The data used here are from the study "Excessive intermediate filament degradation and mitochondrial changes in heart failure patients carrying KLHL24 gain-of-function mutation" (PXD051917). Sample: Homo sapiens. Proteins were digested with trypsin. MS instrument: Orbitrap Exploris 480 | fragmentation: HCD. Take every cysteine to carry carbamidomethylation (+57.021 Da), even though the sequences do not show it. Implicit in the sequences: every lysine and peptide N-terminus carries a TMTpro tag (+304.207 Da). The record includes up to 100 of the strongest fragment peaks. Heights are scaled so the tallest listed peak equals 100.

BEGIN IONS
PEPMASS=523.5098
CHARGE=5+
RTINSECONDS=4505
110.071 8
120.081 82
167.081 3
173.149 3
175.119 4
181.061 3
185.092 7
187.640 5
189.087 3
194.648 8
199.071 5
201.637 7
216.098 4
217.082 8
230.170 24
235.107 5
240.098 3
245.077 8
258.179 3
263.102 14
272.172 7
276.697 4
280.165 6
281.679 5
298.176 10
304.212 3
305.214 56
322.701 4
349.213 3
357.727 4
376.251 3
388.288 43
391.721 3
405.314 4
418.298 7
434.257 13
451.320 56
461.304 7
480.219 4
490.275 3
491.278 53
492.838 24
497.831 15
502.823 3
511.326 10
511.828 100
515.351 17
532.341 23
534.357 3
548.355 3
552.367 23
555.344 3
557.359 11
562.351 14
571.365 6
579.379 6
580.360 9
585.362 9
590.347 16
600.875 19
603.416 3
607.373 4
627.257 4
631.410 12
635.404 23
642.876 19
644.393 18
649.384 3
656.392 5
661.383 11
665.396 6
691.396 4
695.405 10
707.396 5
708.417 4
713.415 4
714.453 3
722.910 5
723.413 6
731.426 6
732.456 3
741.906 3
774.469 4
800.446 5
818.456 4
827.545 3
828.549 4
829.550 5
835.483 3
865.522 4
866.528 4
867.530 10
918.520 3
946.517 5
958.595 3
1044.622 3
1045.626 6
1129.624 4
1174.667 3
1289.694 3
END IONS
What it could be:
#1 EGVKFDESEKTK, secure, 99%
Theoretical neutral mass: 2612.5168 Da
Error: -1.6 ppm
From protein: Endoplasmin (HSP90B1, P14625)
Organism: Homo sapiens
Observed mass: 2612.513 Da
Explained peaks: b4++ at 511.828, immonium F at 120.081, whole tag at 305.214, y1 at 451.320, b2 at 491.278, y3++ at 492.838, y2 at 552.367, y5++ at 600.875, b6++ at 642.876, b3 at 590.347, a3 at 562.351, internal FD at 263.102, b1 at 434.257, y4++ at 557.359, internal KFD at 695.405, b5++ at 585.362, internal DE at 245.077, internal ES at 217.082, y6++ at 665.396, y7++ M+1 at 723.413, y7++ at 722.910, internal ES-H2O at 199.071, y6-H2O++ at 656.392, internal FD-CO at 235.107, b7++ at 707.396, y10+++ at 708.417, b4-H2O++ at 502.823, y4-H2O++ at 548.355, internal ES-CO at 189.087, b8-H2O++ at 741.906, y2-H2O at 534.357, internal SEK at 649.384